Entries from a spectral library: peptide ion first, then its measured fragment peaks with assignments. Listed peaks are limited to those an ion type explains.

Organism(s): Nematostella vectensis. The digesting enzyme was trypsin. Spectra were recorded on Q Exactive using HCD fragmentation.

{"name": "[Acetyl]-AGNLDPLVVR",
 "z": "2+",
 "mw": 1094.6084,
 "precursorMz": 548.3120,
 "peaks": [[811.502, 84, "y7"], [698.419, 247, "y6"], [583.393, 999, "y5"], [566.363, 34, "y5-NH3"], [539.802, 31, "p-NH3 2+"], [400.182, 31, "int. GNLD"], [398.203, 63, "b4"], [373.257, 47, "y3"], [310.212, 34, "int. PLV"], [292.200, 110, "y5 2+"], [285.119, 323, "b3"], [274.187, 113, "y2"], [257.160, 37, "y2-NH3"], [257.123, 51, "a3"], [228.134, 29, "int. NL"], [211.144, 54, "int. PL"], [200.140, 40, "int. NL-CO"], [183.148, 31, "int. PL-CO"], [175.119, 205, "y1"], [172.072, 480, "int. GN"], [171.077, 95, "b2"], [144.077, 42, "int. GN-CO"], [114.055, 341, "b1"], [88.040, 29, "immonium D"], [87.056, 83, "immonium N"], [86.097, 414, "immonium L/I"], [86.061, 99, "a1"]]}
How sure: 0.99

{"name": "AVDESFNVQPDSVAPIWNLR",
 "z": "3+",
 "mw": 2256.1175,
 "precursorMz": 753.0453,
 "peaks": [[1267.679, 283, "y11"], [1055.604, 107, "y9"], [990.456, 87, "b9"], [968.567, 64, "y8"], [869.501, 308, "y7"], [862.392, 150, "b8"], [798.462, 999, "y6"], [763.323, 96, "b7"], [701.410, 72, "y5"], [588.327, 187, "y4"], [399.734, 155, "y6 2+"], [300.119, 153, "int. PDS"], [282.108, 144, "int. PDS-H2O"], [175.119, 64, "y1"], [171.113, 113, "b2"]]}
How sure: 0.99

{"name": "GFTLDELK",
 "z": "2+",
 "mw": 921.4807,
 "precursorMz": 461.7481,
 "peaks": [[718.395, 222, "y6"], [617.349, 113, "y5"], [504.265, 142, "y4"], [459.209, 28, "int. TLDE"], [452.745, 65, "p-H2O 2+"], [424.232, 22, "y7-H2O 2+"], [389.238, 45, "y3"], [371.228, 39, "y3-H2O"], [358.162, 39, "int. LDE"], [330.165, 27, "int. TLD"], [288.134, 19, "b3-H2O"], [260.196, 209, "y2"], [245.077, 28, "int. DE"], [229.118, 27, "int. LD"], [215.140, 44, "int. TL"], [205.097, 139, "b2"], [197.128, 30, "int. TL-H2O"], [187.144, 92, "int. TL-CO"], [177.102, 999, "a2"], [147.113, 200, "y1"], [130.086, 66, "y1-NH3"], [129.102, 140, "y1-H2O"], [120.081, 734, "immonium F"], [86.097, 166, "immonium L/I"], [84.081, 78, "immonium K-NH3"], [84.045, 76, "immonium E-H2O"], [74.061, 81, "immonium T"]]}
How sure: 0.99

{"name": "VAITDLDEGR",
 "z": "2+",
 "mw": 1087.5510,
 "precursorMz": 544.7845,
 "peaks": [[989.482, 53, "y9"], [918.448, 111, "y8"], [805.369, 345, "y7"], [704.320, 162, "y6"], [589.293, 120, "y5"], [476.212, 65, "y4"], [361.183, 106, "y3"], [330.166, 15, "int. ITD"], [284.196, 39, "b3"], [232.141, 62, "y2"], [217.082, 12, "int. TD"], [215.140, 80, "int. IT"], [197.128, 42, "int. IT-H2O"], [187.144, 99, "int. IT-CO"], [185.129, 21, "int. AI"], [175.119, 19, "y1"], [171.113, 318, "b2"], [157.134, 40, "int. AI-CO"], [143.118, 236, "a2"], [102.055, 18, "immonium E"], [86.097, 999, "immonium L/I"], [84.045, 40, "immonium E-H2O"]]}
How sure: 0.99